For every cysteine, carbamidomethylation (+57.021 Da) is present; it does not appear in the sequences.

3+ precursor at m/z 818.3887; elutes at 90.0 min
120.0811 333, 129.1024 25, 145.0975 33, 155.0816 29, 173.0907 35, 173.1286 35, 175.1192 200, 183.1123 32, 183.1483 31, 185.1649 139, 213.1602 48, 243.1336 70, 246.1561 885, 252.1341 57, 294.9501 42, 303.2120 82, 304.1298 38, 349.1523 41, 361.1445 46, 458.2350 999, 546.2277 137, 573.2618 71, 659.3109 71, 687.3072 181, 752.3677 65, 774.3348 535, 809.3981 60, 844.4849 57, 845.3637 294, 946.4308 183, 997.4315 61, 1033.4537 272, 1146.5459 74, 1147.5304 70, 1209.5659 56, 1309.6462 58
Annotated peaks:
120.0811 → imm(F)
145.0975 → internal-TA-CO
155.0816 → internal-TA-H2O
173.0907 → internal-TA
175.1192 → y1
185.1649 → internal-VL-CO
213.1602 → internal-VL
243.1336 → internal-LE
246.1561 → y2
349.1523 → b4
458.2350 → y4
546.2277 → b7-H2O
573.2618 → y5
659.3109 → b8-H2O
687.3072 → y6
774.3348 → y7
845.3637 → y8
946.4308 → y9
1033.4537 → y10
1146.5459 → y11
1147.5304 → y11 13C
Potential peptides:
  GGFSGGTIASMLEVLSTASNDPDAR | probable
Elemental formula: C102H165N29O39S | Theoretical neutral mass: 2452.1540 Da | Precursor error: -4.0 ppm | Backbone bonds with an ion: 11 of 24 | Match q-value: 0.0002 | Protein: Putative trans-acting enoyl reductase Rv2449c (Rv2449c, O53176) | Protein's organism: Mycobacterium tuberculosis | Precursor neutral mass: 2452.144 Da | Order not fixed by the main ion series: G1-S4, G5-V14, P22-D23

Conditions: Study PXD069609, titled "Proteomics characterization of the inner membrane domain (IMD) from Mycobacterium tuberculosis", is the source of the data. Biological source: Mycobacterium tuberculosis TBR27. Membrane domains of Mycobacterium tuberculosis were separated by sucrose density gradient into the inner membrane domain (IMD) and the conventional plasma membrane-cell wall fraction (PM-CW). Proteomes were compared in biological triplicates. A separate IP experiment used PyrD-HA to purify IMD vesicles, with wild-type as negative control. Experimental condition: material: inner membrane domain fraction; medium: Middlebrook 7H9 with OADC. Proteins were proteolysed with trypsin. Instrument = Q Exactive.